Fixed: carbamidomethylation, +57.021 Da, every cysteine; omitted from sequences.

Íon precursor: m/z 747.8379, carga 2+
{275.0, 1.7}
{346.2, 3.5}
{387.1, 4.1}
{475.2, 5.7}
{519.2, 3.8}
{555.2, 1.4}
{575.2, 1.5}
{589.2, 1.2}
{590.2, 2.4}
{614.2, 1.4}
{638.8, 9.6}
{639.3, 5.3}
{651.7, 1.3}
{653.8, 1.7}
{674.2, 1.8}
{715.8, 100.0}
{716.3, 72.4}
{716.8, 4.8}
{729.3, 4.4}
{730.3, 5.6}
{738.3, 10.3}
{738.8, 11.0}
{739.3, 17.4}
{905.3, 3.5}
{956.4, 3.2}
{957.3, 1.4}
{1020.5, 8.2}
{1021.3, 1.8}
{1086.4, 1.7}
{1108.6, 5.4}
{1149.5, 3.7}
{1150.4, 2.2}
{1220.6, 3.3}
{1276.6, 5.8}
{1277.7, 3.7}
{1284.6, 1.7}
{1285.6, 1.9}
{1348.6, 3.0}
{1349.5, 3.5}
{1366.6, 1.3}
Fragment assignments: 346.2 = y4 | 475.2 = y5 | 590.2 = y6 | 639.3 = b12++ | 738.8 = p-H2O++ | 1020.5 = b9 | 1021.3 = b9 isotope | 1149.5 = b10 | 1150.4 = b10 isotope | 1220.6 = b11 | 1348.6 = b13
Sequence: RGVMQGM[Oxidation]EDEAGAK - likely, 75%; else RGVM[Oxidation]QGMEDEAGAK - unlikely, 15%
Taxon: Acidithiobacillus caldus; Neutral mass: 1493.661 Da

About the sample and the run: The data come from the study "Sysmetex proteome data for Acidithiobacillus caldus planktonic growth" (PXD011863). Source organism: Acidithiobacillus caldus. Sample details: material: planktonic cells. The peptides come from proteins digested with trypsin. Acquired on LTQ Orbitrap Elite. Fragment m/z values are accurate only to about 0.5.